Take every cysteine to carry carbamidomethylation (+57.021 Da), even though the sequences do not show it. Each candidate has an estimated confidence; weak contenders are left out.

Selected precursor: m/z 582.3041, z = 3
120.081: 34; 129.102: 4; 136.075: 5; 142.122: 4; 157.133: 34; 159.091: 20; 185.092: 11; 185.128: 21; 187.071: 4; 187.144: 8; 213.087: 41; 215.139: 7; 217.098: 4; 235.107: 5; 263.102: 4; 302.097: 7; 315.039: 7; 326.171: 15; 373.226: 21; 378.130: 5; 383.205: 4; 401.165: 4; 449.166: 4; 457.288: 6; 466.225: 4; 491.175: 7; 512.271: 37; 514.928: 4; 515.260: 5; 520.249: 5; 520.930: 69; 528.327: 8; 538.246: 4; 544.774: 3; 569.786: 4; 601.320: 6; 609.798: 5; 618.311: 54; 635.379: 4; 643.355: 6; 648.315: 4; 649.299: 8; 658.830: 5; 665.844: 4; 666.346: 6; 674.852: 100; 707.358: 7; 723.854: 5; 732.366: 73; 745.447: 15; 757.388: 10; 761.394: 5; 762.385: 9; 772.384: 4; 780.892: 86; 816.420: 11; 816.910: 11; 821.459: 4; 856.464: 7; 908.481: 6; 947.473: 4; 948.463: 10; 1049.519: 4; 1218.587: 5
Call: IAPDLPDYDRRPLGF
Certainty: secure
Alternative assignments: n/a
Mods: none
Elemental formula: C80H121N21O23
Monoisotopic mass: 1743.8944 Da
Precursor error: -2.3 ppm
Bonds covered: 7 of 14
From protein: DISP complex protein LRCH3 (LRCH3, Q96II8)
Position in protein: 279-293
Protein's organism: Homo sapiens
Measured neutral mass: 1743.890 Da
Residues the ladder does not order: I1-A2, Y8-D9, R10-F15
Peak labels: y6 745.447 | y6(2+) 373.226 | y8(2+) +YD 512.271 | y9(2+) +D 569.786 | y10(2+) +P 618.311 | y11(2+) +L 674.852 | y12(2+) +D 732.366 | y13(2+) +P 780.892 | y13(3+) 520.930 | b2 +IA 185.128 | y10-NH3 1218.587 | y10-NH3(2+) 609.798 | y11-H2O(2+) 665.844 | y11-NH3(2+) 666.346 | y12-NH3(2+) 723.854 | y13-NH3(2+) 772.384 | b11-NH3(2+) 648.315 | a2 157.133 | internal-PD-CO 185.092 | internal-PD 213.087 | internal-PDL 326.171 | internal-PDYD 491.175 | internal-PDLPD 538.246 | Imm-F 120.081 | Imm-Y 136.075

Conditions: Sampled organism(s): Homo sapiens. The method of fragmentation was HCD.